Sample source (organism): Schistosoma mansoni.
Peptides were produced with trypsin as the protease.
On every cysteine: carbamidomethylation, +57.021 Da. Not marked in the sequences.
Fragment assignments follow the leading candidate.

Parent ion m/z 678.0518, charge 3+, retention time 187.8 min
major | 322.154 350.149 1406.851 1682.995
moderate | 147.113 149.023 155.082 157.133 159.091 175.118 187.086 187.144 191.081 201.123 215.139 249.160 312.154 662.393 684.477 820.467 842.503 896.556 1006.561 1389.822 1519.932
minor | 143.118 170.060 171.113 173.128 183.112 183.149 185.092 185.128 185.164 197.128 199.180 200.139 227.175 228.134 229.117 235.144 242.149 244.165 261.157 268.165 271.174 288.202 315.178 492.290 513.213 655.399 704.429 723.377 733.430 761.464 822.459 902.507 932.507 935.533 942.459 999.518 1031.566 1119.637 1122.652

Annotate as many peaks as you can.
y1 +R (175.12); y2 +L (288.20); y6 (684.48); y8 +PD (896.56); y12^2 (655.40); y13 +P (1406.85); y14 +L (1519.93); y15 +Y (1683.00); b2 +YW (350.15); b3 +Y (513.21); y2-NH3 (271.17); y10-NH3 (1122.65); y13-NH3 (1389.82); a2 (322.15); internal-GI-CO (143.12); internal-PG (155.08); internal-IA-CO (157.13); internal-GI (171.11); internal-IS-CO (173.13); internal-IS-H2O (183.11); internal-IA (185.13); internal-LL-CO (199.18); internal-IS (201.12); internal-LL (227.18); internal-LPG (268.17); internal-PDV (312.15); imm. W (159.09)

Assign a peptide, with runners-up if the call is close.
YWYLPGISRPDVIALLR
Match confidence: 98%

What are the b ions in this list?
b2 and b3.

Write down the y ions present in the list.
y1, y2, y6, y8, y12, y13, y14 and y15.

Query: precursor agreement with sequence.
The computed m/z is 678.0508; the error is therefore +1.5 ppm.

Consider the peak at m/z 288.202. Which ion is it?
mz=288.202; ion=y2; description=the last 2 residues (LR), charge 1+